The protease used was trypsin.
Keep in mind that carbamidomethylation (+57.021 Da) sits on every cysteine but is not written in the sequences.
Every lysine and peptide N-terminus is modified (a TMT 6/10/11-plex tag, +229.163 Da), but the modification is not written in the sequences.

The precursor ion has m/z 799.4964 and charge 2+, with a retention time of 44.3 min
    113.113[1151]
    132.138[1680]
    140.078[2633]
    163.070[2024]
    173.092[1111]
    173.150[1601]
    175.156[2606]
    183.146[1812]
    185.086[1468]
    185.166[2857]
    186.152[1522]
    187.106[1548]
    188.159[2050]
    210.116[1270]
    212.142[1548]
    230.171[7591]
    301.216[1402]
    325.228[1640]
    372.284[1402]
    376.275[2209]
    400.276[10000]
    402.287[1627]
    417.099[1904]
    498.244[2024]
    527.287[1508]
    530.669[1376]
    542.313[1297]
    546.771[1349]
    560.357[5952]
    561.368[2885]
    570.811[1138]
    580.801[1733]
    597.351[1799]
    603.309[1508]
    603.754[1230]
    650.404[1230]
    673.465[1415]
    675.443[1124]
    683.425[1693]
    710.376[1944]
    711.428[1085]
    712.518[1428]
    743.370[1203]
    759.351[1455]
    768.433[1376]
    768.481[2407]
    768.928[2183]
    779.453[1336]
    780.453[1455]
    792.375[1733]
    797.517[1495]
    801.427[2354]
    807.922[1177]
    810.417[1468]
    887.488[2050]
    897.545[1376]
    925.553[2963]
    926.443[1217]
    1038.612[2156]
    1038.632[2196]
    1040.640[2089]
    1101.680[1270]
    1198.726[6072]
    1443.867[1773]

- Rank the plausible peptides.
  1. AVPSVLEIPSK - confident

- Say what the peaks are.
  400.276 -> b2 | 230.171 -> intact tag | 1198.726 -> y9 | 560.357 -> y3 | 925.553 -> b7 | 376.275 -> y1 | 1038.632 -> b8 | 683.425 -> b5 | 372.284 -> a2 | 897.545 -> y6-18 | 1101.680 -> y8

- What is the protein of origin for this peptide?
  V-type proton ATPase subunit F (HaLaN_16817, A0A699ZCG3, Haematococcus lacustris), residues 89 to 99.

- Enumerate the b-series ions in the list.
  b2, b5, b7 and b8.